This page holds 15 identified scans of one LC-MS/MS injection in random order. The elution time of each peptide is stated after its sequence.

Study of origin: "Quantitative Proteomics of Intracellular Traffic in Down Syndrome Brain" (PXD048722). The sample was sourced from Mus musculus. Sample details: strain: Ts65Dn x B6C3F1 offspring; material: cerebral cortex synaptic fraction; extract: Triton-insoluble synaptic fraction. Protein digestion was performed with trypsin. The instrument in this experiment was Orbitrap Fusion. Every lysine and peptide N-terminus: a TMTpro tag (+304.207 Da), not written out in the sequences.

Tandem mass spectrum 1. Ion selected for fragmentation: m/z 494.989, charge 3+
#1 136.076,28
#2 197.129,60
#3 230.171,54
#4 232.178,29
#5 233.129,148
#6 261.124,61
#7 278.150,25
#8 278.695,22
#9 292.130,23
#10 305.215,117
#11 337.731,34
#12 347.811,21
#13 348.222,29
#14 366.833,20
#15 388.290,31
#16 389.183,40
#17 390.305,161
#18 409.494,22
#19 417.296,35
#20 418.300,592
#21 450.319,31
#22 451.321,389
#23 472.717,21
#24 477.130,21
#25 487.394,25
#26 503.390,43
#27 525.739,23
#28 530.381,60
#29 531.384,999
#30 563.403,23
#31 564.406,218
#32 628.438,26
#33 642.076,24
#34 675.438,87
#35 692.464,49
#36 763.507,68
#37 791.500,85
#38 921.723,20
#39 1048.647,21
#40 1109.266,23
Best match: ILPYQLK (prob. 0.98)
Labelled peaks: {"b2": 531.384, "b1": 418.300, "y1": 451.321, "y2": 564.406, "a1": 390.305, "PY-CO internal": 233.129, "intact tag": 305.215, "y3-NH3": 675.438, "b4": 791.500, "a4": 763.507, "PY internal": 261.124, "y3": 692.464, "a2": 503.390, "PYQ internal": 389.183, "immonium Y": 136.076, "b3": 628.438, "YQ internal": 292.130, "y6-NH3": 1048.647}
tR = 155.6 min

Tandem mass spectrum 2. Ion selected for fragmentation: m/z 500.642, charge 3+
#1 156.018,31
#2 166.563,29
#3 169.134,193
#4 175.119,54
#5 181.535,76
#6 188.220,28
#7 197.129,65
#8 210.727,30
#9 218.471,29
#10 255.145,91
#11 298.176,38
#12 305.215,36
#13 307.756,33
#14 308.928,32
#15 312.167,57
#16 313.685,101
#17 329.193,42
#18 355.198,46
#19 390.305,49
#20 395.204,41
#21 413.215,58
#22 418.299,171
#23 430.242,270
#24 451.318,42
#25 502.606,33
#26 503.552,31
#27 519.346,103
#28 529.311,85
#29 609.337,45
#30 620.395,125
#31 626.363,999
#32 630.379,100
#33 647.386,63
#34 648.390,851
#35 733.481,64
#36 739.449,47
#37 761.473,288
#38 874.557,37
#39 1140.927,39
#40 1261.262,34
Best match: ITEIIPVTGPR (prob. 0.99)
Labelled peaks: {"y6": 626.363, "b3": 648.390, "b4": 761.473, "y4": 430.242, "PV-CO internal": 169.134, "b1": 418.299, "a3": 620.395, "b2": 519.346, "y6++": 313.685, "b3-H2O": 630.379, "y2-NH3": 255.145, "y5": 529.311, "PV internal": 197.129, "a4": 733.481, "y4-NH3": 413.215, "y3-NH3": 312.167, "y1": 175.119, "a1": 390.305, "y7": 739.449, "PVTG internal": 355.198, "y6-NH3": 609.337, "y3": 329.193, "PVT internal": 298.176, "b5": 874.557, "intact tag": 305.215}
tR = 155.0 min

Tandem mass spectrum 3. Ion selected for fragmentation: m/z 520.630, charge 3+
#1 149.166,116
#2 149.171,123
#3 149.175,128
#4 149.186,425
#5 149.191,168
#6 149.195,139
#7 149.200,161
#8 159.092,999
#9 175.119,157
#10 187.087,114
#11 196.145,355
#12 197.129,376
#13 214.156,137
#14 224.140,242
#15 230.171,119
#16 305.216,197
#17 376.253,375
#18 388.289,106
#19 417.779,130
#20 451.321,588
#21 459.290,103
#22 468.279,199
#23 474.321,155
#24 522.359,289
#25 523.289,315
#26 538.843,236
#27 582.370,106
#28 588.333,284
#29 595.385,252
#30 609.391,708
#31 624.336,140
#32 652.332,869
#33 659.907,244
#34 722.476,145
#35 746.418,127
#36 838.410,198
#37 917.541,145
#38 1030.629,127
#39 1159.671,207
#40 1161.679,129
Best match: AM(+15.99)EWISAK (prob. 0.99)
Labelled peaks: {"immonium W": 159.092, "b3": 652.332, "y3": 609.391, "y1": 451.321, "b1": 376.253, "b2": 523.289, "y2": 522.359, "b3-CH4SO": 588.333, "b4": 838.410, "intact tag": 305.216, "y4": 722.476, "a3": 624.336, "b2-CH4SO": 459.290}
tR = 117.3 min

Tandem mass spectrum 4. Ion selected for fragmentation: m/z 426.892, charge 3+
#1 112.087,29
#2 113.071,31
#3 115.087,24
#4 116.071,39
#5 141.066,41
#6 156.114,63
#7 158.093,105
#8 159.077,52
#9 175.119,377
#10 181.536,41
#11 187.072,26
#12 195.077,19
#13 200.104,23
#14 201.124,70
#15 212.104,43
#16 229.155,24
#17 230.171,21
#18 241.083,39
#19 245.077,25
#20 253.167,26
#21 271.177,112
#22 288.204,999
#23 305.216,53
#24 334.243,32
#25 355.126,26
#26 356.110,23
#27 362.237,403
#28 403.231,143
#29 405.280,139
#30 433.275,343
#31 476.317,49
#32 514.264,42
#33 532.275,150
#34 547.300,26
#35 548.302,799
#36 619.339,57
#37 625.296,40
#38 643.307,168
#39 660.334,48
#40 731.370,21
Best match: GADAQEDLR (prob. 0.99)
Labelled peaks: {"y2": 288.204, "b3": 548.302, "b1": 362.237, "y1": 175.119, "b2": 433.275, "y5-NH3": 643.307, "y4": 532.275, "y3": 403.231, "a2": 405.280, "y2-NH3": 271.177, "y1-NH3": 158.093, "b4": 619.339, "intact tag": 305.216, "AD-CO internal": 159.077, "y5": 660.334, "y4-H2O": 514.264, "a1": 334.243, "immonium R-NH3": 112.087, "AD internal": 187.072, "ED internal": 245.077, "AQ internal": 200.104, "y6": 731.370}
tR = 38.6 min

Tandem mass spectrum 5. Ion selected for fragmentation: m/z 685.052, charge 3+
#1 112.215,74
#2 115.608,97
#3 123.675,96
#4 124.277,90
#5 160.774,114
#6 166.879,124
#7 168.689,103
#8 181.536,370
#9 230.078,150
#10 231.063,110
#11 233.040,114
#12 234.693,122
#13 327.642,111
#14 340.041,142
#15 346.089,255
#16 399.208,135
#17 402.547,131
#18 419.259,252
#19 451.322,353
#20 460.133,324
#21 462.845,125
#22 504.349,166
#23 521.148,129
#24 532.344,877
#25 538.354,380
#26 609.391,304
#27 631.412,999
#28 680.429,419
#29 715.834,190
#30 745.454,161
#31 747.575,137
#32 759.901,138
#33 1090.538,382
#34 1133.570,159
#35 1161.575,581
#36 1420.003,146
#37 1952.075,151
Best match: NLVNDDDAIVAASK (prob. 0.99)
Labelled peaks: {"b3": 631.412, "b2": 532.344, "b8": 1161.575, "y4": 680.429, "b7": 1090.538, "y2": 538.354, "y1": 451.322, "NDDD internal": 460.133, "y3": 609.391, "DDD internal": 346.089, "b1": 419.259, "a2": 504.349, "b4": 745.454, "ND internal": 230.078, "DD internal": 231.063}
tR = 128.0 min

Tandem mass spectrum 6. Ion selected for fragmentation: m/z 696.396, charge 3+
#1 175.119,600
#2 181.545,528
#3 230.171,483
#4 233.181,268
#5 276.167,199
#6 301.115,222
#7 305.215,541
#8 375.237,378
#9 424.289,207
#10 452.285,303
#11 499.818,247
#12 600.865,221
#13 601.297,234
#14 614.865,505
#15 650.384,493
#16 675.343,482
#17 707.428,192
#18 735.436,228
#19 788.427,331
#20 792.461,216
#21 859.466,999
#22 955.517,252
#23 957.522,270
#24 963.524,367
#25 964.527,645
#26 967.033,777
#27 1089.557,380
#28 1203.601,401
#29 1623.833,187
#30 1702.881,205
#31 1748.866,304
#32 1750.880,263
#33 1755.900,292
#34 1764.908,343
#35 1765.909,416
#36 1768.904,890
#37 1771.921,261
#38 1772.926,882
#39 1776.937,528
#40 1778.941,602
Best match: FKNTEAIGNEVTR (prob. 0.99)
Labelled peaks: {"y8": 859.466, "y1": 175.119, "intact tag": 305.215, "b5++": 614.865, "b6++": 650.384, "y6": 675.343, "y11": 1203.601, "y10": 1089.557, "y3": 375.237, "y7": 788.427, "b1": 452.285, "b3++": 499.818, "y5-NH3": 601.297, "b8++": 735.436, "GNE internal": 301.115, "b9++": 792.461, "a1": 424.289, "y2": 276.167}
tR = 94.3 min

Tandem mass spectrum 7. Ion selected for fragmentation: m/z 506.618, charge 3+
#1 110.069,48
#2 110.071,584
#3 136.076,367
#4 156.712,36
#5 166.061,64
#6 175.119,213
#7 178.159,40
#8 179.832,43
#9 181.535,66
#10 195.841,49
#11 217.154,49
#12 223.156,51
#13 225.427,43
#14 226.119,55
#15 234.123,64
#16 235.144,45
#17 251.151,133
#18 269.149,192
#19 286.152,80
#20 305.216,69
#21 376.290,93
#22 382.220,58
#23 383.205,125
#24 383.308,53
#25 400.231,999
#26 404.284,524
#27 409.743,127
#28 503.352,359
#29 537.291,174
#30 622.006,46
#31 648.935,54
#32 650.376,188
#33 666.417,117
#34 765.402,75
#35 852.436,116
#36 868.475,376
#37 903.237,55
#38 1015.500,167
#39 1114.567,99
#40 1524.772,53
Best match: VVYSDLHPQR (prob. 0.99)
Labelled peaks: {"y3": 400.231, "immonium H": 110.071, "b1": 404.284, "b5": 868.475, "immonium Y": 136.076, "b2": 503.352, "y1": 175.119, "y4++": 269.149, "y5": 650.376, "y4": 537.291, "y8": 1015.500, "LH internal": 251.151, "y6++": 383.205, "b3": 666.417, "y7": 852.436, "y9": 1114.567, "a1": 376.290, "y2-NH3": 286.152, "y6": 765.402, "intact tag": 305.216, "y3-H2O": 382.220, "PQ internal": 226.119, "LH-CO internal": 223.156}
tR = 75.2 min

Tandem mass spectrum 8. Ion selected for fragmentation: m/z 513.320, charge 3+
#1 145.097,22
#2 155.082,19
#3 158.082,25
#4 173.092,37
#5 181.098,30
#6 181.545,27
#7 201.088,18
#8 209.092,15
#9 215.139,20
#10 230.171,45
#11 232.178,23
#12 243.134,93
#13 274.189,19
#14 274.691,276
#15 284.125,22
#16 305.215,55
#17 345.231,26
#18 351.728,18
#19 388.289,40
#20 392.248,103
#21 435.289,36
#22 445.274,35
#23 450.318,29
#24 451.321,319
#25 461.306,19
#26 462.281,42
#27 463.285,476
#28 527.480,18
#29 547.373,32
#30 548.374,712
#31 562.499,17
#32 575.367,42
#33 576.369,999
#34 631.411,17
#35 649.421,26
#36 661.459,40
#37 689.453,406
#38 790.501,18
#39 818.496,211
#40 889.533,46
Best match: SAILEATPK (prob. 0.99)
Labelled peaks: {"b3": 576.369, "y2": 548.374, "b2": 463.285, "b4": 689.453, "y1": 451.321, "y2++": 274.691, "b5": 818.496, "b1": 392.248, "LE internal": 243.134, "intact tag": 305.215, "b6": 889.533, "a4": 661.459, "AT internal": 173.092, "a2": 435.289, "b2-H2O": 445.274, "y3": 649.421, "AT-CO internal": 145.097, "LE-CO internal": 215.139, "AT-H2O internal": 155.082, "y4-H2O++": 351.728, "a5": 790.501, "EA internal": 201.088, "y3-H2O": 631.411}
tR = 113.0 min

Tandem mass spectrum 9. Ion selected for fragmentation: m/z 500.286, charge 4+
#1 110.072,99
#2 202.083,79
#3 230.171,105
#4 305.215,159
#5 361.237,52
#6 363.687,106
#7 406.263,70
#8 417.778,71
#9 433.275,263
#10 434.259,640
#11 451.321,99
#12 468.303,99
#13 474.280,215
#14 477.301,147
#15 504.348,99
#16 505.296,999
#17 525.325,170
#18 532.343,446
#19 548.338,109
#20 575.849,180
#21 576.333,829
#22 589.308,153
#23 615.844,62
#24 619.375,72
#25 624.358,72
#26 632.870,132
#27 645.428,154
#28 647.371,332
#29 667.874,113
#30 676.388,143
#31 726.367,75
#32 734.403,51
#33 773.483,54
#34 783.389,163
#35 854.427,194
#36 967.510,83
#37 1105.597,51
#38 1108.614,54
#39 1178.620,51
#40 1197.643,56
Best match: EAAASNTNTLNRK (prob. 0.99)
Labelled peaks: {"b2": 505.296, "b3": 576.333, "b1": 434.259, "b4": 647.371, "y7++": 575.849, "y6++": 525.325, "intact tag": 305.215, "a2": 477.301, "y9++": 676.388, "y8++": 632.870, "y9-NH3++": 667.874, "a3": 548.338, "y1": 451.321, "y5++": 468.303, "SN internal": 202.083, "y8-NH3++": 624.358, "a4": 619.375, "y4++": 417.778, "a1": 406.263, "y3++": 361.237, "b5": 734.403}
tR = 46.7 min

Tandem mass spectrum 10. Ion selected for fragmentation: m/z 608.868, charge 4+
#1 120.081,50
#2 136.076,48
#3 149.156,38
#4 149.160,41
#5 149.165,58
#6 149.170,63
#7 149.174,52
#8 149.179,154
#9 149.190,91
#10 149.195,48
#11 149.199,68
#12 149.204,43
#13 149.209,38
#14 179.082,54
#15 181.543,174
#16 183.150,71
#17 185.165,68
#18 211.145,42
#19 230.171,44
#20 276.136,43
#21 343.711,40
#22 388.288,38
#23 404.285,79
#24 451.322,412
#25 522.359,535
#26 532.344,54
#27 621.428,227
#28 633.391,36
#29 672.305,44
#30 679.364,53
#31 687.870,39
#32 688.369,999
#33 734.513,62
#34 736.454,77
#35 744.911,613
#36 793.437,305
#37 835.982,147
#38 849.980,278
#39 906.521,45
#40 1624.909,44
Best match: VQTASGQRQDLPILVAK (prob. 0.99)
Labelled peaks: {"b10++": 688.369, "b11++": 744.911, "y2": 522.359, "y1": 451.322, "b12++": 793.437, "b13++": 849.980, "y3": 621.428, "b1": 404.285, "LP-CO internal": 183.150, "y4": 734.513, "b2": 532.344, "b10-H2O++": 679.364, "b14++": 906.521, "LP internal": 211.145, "b3": 633.391}
tR = 135.2 min

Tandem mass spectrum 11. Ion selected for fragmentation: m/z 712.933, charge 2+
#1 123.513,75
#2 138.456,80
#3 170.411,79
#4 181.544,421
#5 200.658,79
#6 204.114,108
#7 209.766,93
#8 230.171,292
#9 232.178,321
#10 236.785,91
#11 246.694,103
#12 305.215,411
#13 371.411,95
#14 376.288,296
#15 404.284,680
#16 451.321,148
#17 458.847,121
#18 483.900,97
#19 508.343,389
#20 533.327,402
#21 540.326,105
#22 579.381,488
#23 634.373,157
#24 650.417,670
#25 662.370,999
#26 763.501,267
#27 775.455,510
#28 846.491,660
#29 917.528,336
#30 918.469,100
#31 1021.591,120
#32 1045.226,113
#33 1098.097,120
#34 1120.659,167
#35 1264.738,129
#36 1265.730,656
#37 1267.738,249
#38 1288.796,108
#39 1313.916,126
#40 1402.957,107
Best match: VEEIAAGK (prob. 0.99)
Labelled peaks: {"b3": 662.370, "b1": 404.284, "y4": 650.417, "b5": 846.491, "b4": 775.455, "y3": 579.381, "intact tag": 305.215, "b2": 533.327, "y2": 508.343, "b6": 917.528, "a1": 376.288, "y5": 763.501, "a3": 634.373, "y1": 451.321, "y7": 1021.591}
tR = 101.7 min

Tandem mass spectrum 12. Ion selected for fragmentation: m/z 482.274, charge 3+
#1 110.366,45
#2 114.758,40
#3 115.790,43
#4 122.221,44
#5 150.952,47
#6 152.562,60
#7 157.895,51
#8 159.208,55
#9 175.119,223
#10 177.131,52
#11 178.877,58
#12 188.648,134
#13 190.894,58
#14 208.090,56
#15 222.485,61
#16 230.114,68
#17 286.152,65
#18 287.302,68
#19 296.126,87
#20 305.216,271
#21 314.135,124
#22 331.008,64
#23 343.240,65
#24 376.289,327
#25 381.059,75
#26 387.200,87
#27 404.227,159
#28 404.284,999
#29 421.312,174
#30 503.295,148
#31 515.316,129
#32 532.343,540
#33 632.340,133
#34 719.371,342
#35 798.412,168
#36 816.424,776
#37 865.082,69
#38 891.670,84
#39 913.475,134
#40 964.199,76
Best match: VQPPSEVTQR (prob. 0.99)
Labelled peaks: {"b1": 404.284, "y7": 816.424, "b2": 532.343, "y6": 719.371, "a1": 376.289, "intact tag": 305.216, "y1": 175.119, "y7-H2O": 798.412, "y3": 404.227, "y4": 503.295, "y8": 913.475, "y5": 632.340, "b2-NH3": 515.316, "PSE internal": 314.135, "PSE-H2O internal": 296.126, "y3-NH3": 387.200, "TQ internal": 230.114, "y2-NH3": 286.152}
tR = 66.3 min

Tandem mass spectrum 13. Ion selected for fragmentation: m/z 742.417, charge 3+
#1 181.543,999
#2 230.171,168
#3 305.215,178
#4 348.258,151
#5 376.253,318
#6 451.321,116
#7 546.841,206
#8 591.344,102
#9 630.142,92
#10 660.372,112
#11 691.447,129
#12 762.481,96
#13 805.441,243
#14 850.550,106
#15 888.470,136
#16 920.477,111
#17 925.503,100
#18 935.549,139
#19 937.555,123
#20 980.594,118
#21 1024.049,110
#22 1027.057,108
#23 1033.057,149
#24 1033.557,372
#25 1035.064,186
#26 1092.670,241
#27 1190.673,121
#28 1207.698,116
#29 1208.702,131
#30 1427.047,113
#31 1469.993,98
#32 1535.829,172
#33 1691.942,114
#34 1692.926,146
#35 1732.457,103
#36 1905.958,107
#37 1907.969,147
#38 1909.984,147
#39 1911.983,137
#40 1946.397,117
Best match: AGTGVDNVDLEAATRK (prob. 0.99)
Labelled peaks: {"b1": 376.253, "b6": 805.441, "y7": 1092.670, "y7++": 546.841, "intact tag": 305.215, "y11": 1535.829, "a1": 348.258, "y14-NH3++": 888.470, "y8 isotope": 1208.702, "y3-NH3": 691.447, "y8-NH3": 1190.673, "y8": 1207.698, "y1": 451.321, "y13": 1691.942, "y5": 850.550, "b4": 591.344, "y15++": 925.503, "y4-NH3": 762.481}
tR = 101.1 min

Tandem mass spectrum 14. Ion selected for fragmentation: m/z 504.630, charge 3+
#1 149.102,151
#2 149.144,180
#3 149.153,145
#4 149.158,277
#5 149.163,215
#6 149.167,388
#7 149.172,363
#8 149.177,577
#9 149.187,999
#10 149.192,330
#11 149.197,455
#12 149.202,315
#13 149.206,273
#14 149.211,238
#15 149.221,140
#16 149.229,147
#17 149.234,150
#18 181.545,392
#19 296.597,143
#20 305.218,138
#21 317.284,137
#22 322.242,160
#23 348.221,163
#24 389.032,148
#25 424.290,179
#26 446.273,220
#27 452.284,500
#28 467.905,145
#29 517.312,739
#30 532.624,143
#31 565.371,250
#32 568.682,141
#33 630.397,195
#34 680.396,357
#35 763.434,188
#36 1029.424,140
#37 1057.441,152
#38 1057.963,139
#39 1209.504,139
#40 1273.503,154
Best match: FIDTTLAITGR (prob. 0.99)
Labelled peaks: {"y5": 517.312, "b1": 452.284, "b3": 680.396, "b2": 565.371, "y4": 446.273, "y6": 630.397, "b4-H2O": 763.434, "a1": 424.290, "intact tag": 305.218}
tR = 159.3 min

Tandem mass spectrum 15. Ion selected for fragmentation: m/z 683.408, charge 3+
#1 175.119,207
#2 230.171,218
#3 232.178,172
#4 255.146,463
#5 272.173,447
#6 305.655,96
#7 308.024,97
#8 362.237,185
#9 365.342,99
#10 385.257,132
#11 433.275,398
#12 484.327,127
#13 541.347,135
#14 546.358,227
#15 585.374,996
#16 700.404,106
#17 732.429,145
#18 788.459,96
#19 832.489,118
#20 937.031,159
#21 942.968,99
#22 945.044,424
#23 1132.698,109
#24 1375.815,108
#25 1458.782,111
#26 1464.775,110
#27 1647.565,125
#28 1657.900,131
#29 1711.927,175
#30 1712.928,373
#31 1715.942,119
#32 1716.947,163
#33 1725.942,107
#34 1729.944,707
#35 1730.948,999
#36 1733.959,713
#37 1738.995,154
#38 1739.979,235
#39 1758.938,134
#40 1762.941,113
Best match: GALQNQKDTVLPR (prob. 0.99)
Labelled peaks: {"y5": 585.374, "y2-NH3": 255.146, "y2": 272.173, "b2": 433.275, "b3": 546.358, "y1": 175.119, "b1": 362.237, "b8++": 732.429, "y3": 385.257, "y4": 484.327, "b10++": 832.489, "y7": 1132.698, "y6": 700.404, "b5": 788.459}
tR = 91.7 min